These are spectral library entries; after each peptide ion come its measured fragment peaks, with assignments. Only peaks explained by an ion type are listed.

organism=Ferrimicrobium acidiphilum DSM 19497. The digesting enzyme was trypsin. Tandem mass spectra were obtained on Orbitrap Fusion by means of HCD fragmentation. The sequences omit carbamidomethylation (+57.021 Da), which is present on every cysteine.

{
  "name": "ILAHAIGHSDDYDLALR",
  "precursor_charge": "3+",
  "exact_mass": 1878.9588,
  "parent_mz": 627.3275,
  "MZ": [175.118,185.128,199.180,209.103,227.175,407.236,435.269,450.753,472.326,506.309,508.272,528.258,528.593,551.938,565.783,587.354,589.635,621.322,631.293,687.835,704.820,714.342,723.354,723.857,752.375,791.889,818.394,818.902,827.403,827.906,865.441,883.948,884.444,980.463,1067.503,1261.583],
  "I": [0.109,0.052,0.271,0.129,0.202,0.088,0.074,0.063,0.209,0.084,0.113,0.280,0.340,0.507,0.082,0.085,0.170,0.263,0.068,0.130,0.125,0.096,0.354,0.366,0.077,0.371,0.098,0.144,0.792,1.000,0.244,0.124,0.188,0.193,0.451,0.164],
  "annotation": ["y1","int(LA)","a2","int(AH)","b2","b8++","b4","b9++","y4","b5","b10++","y14+++","y14+++ iso1","y15+++","b11++","y5","y16+++","parent-H2O+++","y11++","y12++","b13++","y13-H2O++","y13++","y13++ iso1","b14-H2O++","y14++","y15-H2O++","y15-NH3++","y15++","y15++ iso1","y7","y16++","y16++ iso1","y8","y9","y11"]
}
Confidence in the match: 0.99

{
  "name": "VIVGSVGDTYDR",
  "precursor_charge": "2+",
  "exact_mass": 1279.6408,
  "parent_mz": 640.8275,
  "MZ": [175.119,185.165,213.160,554.258,669.286,726.309,825.379,912.413,951.414,969.432,1050.500,1051.479,1068.501],
  "I": [0.106,0.464,0.382,0.162,0.069,0.413,0.209,0.248,0.073,0.872,0.057,0.261,1.000],
  "annotation": ["y1","a2","b2","y4","y5","y6","y7","y8","y9-H2O","y9","y10-H2O","y10-NH3","y10"]
}
Confidence in the match: 0.99

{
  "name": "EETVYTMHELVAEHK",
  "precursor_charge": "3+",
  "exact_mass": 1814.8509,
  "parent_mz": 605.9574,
  "MZ": [171.111,173.128,201.123,231.096,241.080,259.091,284.173,342.128,441.196,481.754,484.252,547.275,583.319,597.797,670.326,679.329,696.396,728.862,729.362,779.384,779.889,825.441,962.499,1093.526],
  "I": [0.042,0.118,0.054,0.117,0.106,0.066,0.092,0.178,0.134,0.172,0.054,0.085,0.070,0.434,0.163,1.000,0.048,0.176,0.223,0.190,0.300,0.102,0.106,0.081],
  "annotation": ["int(VA)","int(TV-CO)","int(TV)","a2","b2-H2O","b2","y2","b3-H2O","b4-H2O","y8++","y4","y9++","y5","y10++","y11-H2O++","y11++","y6","y12++","y12++ iso1","y13++","y13++ iso1","y7","y8","y9"]
}
Confidence in the match: 0.99